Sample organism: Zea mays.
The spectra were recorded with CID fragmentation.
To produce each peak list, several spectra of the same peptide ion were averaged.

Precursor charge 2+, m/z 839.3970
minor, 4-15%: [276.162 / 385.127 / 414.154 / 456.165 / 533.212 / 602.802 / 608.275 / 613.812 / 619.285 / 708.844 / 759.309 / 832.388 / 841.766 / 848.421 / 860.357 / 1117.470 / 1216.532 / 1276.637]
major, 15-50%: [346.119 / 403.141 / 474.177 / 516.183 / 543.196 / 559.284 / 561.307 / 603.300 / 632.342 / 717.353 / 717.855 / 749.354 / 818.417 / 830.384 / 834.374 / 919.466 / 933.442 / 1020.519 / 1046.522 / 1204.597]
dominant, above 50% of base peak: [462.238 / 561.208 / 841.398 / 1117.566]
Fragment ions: 276.162 [y2], 346.119 [b3], 385.127 [b4-H2O], 403.141 [b4], 456.165 [b5-H2O], 462.238 [y3], 474.177 [b5], 533.212 [a6], 543.196 [b6-H2O], 559.284 [y9(2+)], 561.208 [b6], 561.307 [y4], 602.802 [y10(2+)], 603.300 [y10(2+) 13C], 632.342 [y5], 708.844 [y13-NH3(2+)], 717.353 [y13(2+)], 717.855 [y13(2+) 13C], 759.309 [b8], 818.417 [y6], 830.384 [p-H2O(2+)], 860.357 [b9], 919.466 [y7], 1020.519 [y8], 1117.470 [b11], 1117.566 [y9], 1204.597 [y10], 1216.532 [b12]
Rank 1: DETGASPTTWAVWTR
Certainty: near certain, 99%
Modifications: none
Calculated monoisotopic mass: 1676.7794 Da
Matched intensity: 72%
Bonds covered: 12 of 14